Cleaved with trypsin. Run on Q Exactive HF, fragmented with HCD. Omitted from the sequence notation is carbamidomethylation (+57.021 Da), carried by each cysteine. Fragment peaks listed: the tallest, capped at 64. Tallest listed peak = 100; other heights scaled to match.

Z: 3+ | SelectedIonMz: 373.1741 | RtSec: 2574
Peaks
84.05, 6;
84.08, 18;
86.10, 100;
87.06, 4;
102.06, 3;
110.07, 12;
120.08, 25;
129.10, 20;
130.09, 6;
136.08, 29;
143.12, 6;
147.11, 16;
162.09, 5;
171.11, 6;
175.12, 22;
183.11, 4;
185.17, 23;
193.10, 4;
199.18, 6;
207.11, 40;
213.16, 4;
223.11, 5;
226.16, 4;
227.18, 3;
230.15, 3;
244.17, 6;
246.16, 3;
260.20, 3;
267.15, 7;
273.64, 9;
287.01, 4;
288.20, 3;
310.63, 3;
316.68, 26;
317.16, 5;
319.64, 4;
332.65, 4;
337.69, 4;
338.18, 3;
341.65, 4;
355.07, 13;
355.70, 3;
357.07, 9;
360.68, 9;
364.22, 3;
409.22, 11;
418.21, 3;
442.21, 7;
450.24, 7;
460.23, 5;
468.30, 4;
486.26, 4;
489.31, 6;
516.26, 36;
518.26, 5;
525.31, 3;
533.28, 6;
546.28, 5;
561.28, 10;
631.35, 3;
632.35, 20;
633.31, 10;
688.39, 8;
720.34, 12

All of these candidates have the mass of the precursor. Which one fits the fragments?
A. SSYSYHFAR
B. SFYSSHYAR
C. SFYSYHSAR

SFYSSHYAR, choice B.

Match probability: 0.99
Ion assignments:
175.12 → y1
246.16 → y2
409.22 → y3
546.28 → y4
273.64 → y4 2+
633.31 → y5
317.16 → y5 2+
720.34 → y6
360.68 → y6 2+
442.21 → y7 2+
207.11 → a2
110.07 → H immonium
120.08 → F immonium
136.08 → Y immonium